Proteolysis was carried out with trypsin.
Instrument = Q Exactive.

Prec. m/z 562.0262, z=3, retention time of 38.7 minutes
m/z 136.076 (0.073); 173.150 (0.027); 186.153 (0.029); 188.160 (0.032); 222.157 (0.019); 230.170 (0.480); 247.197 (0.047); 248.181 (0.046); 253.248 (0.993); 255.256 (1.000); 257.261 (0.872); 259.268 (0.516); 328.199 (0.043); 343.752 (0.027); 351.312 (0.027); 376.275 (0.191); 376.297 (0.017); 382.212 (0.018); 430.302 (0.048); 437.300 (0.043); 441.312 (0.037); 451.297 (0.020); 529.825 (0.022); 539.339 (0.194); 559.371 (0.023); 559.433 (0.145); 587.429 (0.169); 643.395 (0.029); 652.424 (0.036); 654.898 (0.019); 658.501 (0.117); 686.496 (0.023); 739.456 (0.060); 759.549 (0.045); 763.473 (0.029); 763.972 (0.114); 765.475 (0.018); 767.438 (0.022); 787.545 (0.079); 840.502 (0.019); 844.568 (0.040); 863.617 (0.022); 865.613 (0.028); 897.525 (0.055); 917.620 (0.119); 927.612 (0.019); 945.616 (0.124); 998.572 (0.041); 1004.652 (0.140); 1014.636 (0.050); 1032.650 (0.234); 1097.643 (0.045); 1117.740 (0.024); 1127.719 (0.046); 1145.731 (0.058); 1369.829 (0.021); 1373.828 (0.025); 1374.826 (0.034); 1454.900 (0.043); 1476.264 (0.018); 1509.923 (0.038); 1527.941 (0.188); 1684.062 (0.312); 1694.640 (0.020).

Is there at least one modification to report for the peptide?
Yes, it carries a TMT 6/10/11-plex tag on the N-terminus, a TMT 6/10/11-plex tag on K1 and a TMT 6/10/11-plex tag on K9.

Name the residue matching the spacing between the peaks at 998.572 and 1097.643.
gap=99.071; residue=valine (V); residue mass=99.068

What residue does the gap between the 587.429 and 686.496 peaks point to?
The gap amounts to 99.067; the matching residue is valine (V) at residue mass 99.068.

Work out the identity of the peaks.
136.076 = imm Y, 230.170 = intact tag, 343.752 = b2++, 376.275 = y1, 539.339 = y2, 559.433 = a1, 587.429 = b1, 652.424 = y3, 654.898 = b8++, 658.501 = a2, 686.496 = b2, 739.456 = y4, 759.549 = a3, 787.545 = b3, 840.502 = y5, 844.568 = b4, 897.525 = y6, 917.620 = a5, 927.612 = b5-H2O, 945.616 = b5, 998.572 = y7, 1004.652 = a6, 1014.636 = b6-H2O, 1032.650 = b6, 1097.643 = y8, 1117.740 = a7, 1127.719 = b7-H2O, 1145.731 = b7, 1684.062 = parent

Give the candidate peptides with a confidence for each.
- [TMT6plex]-K[TMT6plex]VTGTSLYK[TMT6plex] (99%)

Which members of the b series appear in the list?
b1, b2, b3, b4, b5, b6, b7 and b8.

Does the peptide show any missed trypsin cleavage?
Yes, 1; the enzyme did not cut after K1.